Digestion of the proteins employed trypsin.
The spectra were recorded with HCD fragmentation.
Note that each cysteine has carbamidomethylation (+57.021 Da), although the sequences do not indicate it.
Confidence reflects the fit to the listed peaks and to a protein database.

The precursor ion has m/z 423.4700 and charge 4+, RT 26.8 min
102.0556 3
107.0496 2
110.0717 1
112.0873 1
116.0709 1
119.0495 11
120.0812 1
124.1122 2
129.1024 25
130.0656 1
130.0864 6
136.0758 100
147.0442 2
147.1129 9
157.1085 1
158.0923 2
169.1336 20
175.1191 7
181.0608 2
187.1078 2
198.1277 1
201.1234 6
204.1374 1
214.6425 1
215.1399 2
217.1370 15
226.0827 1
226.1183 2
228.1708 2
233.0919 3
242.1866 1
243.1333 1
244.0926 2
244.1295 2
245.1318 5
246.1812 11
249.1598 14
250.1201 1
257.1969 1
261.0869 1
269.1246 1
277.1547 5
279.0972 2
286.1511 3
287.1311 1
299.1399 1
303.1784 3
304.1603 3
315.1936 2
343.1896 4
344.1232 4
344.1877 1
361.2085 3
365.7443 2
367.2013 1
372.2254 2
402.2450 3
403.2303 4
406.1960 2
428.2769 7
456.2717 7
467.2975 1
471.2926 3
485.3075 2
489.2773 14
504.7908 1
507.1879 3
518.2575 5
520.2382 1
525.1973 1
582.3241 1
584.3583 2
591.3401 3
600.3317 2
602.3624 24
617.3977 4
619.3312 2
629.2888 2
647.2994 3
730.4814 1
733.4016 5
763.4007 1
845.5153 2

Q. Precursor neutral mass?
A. Result 1689.851 Da; calc: (m/z − 1.00728) × 4.

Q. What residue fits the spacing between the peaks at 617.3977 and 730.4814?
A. The gap equals 113.0837 and corresponds to leucine or isoleucine (L/I), which has a residue mass of 113.0841.

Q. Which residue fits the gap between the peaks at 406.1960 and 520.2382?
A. Observed difference: 114.0422. Matching residue: asparagine (N). Residue mass: 114.0429.

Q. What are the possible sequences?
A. YLENYYDLKKDVK
Reliability: fairly high

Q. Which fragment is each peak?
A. 147.1129 = y1, 246.1812 = y2, 361.2085 = y3, 617.3977 = y5, 730.4814 = y6, 365.7443 = y6(2+), 845.5153 = y7, 504.7908 = y8(2+), 277.1547 = b2, 406.1960 = b3, 520.2382 = b4, 129.1024 = y1-H2O, 130.0864 = y1-NH3, 228.1708 = y2-H2O, 471.2926 = y4-H2O, 249.1598 = a2, 372.2254 = int. KKD, 485.3075 = int. DLKK, 102.0556 = imm E, 136.0758 = imm Y

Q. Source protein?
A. Stromelysin-1 (MMP3, P08254), residues 37 to 49.